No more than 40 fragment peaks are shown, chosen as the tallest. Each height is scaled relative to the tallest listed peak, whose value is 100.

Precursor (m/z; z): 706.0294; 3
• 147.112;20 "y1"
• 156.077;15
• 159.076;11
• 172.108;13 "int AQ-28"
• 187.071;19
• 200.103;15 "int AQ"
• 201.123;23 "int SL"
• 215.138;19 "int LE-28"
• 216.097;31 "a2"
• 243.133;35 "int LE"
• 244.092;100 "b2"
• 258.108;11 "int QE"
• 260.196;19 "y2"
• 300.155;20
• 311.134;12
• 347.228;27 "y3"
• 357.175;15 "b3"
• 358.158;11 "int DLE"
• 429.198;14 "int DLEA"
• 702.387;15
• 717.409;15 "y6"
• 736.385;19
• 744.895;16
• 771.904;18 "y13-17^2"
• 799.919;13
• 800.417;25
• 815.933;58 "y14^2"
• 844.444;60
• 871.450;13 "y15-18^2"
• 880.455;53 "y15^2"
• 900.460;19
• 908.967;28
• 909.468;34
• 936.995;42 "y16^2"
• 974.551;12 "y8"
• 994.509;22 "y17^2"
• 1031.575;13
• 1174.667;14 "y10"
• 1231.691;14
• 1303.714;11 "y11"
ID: [Carbamidomethyl]-ADLEAQQESLKEEQLSLK, probability 55%; alternatively AD[Carbamidomethyl]LEAQQESLKEEQLSLK, probability 10%
The peaks do not settle the modification site.
Neutral mass: 2115.066 Da

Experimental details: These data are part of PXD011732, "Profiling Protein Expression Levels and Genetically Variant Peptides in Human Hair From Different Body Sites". The sample is from Homo sapiens. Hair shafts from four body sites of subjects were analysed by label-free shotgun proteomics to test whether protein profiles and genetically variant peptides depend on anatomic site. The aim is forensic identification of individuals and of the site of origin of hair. Proteins were cut into peptides with trypsin. MS/MS on Q Exactive, fragmentation by HCD.